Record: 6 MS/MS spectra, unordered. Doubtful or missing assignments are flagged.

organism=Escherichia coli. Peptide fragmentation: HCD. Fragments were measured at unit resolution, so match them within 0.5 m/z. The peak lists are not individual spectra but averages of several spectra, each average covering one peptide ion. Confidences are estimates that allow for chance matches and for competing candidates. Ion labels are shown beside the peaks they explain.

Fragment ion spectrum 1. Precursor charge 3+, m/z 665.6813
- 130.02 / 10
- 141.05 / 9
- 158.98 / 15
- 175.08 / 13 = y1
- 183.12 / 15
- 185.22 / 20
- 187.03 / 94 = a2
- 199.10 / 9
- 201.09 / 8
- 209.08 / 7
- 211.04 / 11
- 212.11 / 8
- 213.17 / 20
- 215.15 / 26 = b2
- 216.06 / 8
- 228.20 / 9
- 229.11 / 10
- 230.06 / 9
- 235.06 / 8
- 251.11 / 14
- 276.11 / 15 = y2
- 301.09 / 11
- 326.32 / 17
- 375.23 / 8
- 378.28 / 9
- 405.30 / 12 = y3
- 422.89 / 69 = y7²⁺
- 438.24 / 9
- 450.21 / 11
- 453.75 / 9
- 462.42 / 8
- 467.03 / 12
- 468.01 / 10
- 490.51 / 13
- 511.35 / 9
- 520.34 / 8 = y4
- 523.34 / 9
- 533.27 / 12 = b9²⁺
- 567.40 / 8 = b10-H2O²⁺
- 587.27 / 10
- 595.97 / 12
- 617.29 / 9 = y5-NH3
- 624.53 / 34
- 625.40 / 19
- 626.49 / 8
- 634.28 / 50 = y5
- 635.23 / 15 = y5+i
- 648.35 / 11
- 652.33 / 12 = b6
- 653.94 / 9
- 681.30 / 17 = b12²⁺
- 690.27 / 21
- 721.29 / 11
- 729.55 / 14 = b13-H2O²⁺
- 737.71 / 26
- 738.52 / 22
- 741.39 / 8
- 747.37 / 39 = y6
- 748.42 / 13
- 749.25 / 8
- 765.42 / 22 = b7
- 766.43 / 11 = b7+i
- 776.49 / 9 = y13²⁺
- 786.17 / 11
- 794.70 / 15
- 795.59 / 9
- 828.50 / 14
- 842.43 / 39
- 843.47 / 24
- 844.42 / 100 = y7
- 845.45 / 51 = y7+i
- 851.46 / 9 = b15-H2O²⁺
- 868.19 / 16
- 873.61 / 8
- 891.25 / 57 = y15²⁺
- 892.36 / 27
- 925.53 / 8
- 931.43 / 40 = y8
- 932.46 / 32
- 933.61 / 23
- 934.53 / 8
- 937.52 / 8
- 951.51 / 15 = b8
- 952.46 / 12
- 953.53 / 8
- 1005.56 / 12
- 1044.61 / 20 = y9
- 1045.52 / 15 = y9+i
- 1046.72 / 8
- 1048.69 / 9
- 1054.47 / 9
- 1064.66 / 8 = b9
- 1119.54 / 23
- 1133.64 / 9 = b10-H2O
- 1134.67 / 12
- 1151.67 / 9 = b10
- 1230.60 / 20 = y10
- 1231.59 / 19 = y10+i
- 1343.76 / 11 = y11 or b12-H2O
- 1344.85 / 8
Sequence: TLTQAHLWLSPLNDETR (99%)
Modifications: none
Backbone bonds with an ion: 13 of 16

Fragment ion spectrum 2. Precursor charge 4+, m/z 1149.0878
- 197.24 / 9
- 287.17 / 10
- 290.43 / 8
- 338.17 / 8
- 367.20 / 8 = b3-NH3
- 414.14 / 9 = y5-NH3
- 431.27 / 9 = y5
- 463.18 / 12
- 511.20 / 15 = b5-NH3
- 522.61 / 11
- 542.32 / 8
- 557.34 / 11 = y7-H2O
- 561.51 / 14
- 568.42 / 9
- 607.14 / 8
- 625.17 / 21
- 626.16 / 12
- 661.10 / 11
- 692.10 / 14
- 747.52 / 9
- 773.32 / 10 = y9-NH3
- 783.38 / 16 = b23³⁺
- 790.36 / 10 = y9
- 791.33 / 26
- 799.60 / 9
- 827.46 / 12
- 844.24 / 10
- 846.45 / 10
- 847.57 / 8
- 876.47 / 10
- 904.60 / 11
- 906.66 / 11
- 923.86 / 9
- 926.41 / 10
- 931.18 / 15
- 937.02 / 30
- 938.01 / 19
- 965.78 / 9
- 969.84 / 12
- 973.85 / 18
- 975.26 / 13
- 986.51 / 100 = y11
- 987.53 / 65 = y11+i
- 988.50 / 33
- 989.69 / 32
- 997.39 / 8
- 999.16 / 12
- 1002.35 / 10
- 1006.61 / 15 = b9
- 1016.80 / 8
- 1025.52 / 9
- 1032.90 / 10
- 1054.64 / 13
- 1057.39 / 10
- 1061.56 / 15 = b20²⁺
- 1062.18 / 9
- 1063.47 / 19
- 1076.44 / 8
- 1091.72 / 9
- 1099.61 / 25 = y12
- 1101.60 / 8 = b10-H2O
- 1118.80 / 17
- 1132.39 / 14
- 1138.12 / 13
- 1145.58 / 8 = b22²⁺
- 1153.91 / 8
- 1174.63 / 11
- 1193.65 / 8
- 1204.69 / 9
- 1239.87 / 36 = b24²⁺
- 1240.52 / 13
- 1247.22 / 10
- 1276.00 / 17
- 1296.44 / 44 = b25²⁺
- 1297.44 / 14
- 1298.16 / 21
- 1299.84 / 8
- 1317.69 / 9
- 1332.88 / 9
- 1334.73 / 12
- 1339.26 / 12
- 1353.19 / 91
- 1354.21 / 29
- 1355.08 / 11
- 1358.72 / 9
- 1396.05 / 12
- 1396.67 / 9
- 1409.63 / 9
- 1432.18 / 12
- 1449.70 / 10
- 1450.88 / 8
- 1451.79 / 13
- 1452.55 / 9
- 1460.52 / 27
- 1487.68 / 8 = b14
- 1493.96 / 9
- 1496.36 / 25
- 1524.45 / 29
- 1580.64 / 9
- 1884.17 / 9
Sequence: RQVSGDEAYLEAAPLAELHAPAGMILPVTSGDYAIPVTNGSGAVGK (90%)
Modifications: none
Backbone bonds with an ion: 11 of 45

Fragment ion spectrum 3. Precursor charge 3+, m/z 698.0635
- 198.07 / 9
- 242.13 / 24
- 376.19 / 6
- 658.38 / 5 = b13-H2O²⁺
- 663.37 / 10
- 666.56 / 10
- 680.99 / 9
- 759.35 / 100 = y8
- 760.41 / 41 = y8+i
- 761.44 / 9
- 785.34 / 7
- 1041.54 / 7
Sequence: TVLGLPEVQLGLLPGSGGTQR (60%)

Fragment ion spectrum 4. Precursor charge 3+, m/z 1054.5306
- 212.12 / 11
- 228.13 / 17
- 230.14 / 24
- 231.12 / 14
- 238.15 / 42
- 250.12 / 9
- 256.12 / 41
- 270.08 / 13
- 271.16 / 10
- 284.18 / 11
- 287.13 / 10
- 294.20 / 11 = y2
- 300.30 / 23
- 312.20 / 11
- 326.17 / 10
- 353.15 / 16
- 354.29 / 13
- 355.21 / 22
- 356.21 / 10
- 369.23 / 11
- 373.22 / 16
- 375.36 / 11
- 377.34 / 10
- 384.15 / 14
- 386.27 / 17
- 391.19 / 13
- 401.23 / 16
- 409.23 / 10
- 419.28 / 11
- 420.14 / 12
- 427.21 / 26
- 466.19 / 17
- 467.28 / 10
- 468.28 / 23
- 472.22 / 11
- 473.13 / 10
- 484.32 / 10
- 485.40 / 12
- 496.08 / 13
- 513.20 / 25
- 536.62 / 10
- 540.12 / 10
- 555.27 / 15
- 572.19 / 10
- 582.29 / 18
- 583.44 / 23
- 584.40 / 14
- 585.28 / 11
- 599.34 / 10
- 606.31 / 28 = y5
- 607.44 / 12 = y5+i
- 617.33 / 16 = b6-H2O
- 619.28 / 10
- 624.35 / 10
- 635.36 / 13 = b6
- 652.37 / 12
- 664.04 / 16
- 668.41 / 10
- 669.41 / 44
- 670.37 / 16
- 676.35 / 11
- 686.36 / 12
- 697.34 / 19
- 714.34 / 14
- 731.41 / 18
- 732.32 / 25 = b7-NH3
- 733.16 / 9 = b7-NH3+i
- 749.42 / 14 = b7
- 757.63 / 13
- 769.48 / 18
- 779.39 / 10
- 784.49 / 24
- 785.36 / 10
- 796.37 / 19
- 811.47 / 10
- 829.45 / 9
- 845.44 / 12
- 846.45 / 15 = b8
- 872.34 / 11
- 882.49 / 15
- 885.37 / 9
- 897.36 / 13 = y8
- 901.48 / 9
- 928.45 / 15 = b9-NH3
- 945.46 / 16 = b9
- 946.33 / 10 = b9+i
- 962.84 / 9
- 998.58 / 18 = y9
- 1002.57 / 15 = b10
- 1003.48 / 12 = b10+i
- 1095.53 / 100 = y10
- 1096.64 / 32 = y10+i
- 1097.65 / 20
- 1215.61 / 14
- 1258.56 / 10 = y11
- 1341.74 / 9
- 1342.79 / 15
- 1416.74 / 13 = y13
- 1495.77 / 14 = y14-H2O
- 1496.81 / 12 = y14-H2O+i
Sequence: YGLETANPVGPDGTYLPGTYPTL[Label:13C(6)]DGVNVFK (90%)
Modifications: a heavy SILAC label on L23
Backbone bonds with an ion: 12 of 29

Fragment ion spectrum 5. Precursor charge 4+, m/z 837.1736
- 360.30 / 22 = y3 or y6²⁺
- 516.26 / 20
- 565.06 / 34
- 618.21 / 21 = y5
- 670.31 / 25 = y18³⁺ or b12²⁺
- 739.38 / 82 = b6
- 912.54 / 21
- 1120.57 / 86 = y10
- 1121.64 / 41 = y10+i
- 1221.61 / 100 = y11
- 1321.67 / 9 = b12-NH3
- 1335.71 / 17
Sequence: YPDHLIIGSDQVC[Carbamidomethyl]VLDGEITGKPL[Label:13C(6)]TEENAR (60%)

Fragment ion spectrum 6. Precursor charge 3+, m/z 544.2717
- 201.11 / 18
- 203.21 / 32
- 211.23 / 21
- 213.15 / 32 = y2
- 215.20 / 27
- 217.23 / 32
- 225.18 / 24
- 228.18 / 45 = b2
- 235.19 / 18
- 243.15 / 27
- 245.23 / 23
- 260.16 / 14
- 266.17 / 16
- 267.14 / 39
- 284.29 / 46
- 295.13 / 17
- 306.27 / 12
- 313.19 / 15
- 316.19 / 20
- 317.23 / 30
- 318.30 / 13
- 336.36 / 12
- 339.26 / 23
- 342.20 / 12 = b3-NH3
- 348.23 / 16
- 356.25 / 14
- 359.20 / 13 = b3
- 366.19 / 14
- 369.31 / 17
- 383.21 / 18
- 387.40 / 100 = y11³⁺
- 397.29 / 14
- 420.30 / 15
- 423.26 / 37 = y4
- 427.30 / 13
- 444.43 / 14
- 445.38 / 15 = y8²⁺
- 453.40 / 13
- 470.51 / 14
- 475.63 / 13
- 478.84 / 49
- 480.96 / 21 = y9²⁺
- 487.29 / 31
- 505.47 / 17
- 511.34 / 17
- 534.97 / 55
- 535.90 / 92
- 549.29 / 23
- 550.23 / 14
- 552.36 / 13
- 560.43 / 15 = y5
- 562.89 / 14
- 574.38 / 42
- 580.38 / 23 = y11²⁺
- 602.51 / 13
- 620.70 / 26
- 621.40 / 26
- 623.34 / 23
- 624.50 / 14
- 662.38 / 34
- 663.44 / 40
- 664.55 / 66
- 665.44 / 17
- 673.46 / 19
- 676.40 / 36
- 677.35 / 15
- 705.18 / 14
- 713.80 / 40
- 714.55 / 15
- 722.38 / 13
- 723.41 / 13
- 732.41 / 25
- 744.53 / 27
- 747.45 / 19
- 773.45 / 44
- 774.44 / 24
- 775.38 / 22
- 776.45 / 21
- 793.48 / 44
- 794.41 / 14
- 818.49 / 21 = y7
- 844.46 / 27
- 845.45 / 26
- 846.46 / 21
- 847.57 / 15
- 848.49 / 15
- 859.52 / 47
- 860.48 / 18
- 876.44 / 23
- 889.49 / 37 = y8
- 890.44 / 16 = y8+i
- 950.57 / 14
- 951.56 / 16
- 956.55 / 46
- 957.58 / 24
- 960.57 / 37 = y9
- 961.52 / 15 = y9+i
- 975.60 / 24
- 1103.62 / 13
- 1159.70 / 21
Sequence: VQMLAQAAEEHPLHG (90%)
Modifications: none
Backbone bonds with an ion: 9 of 14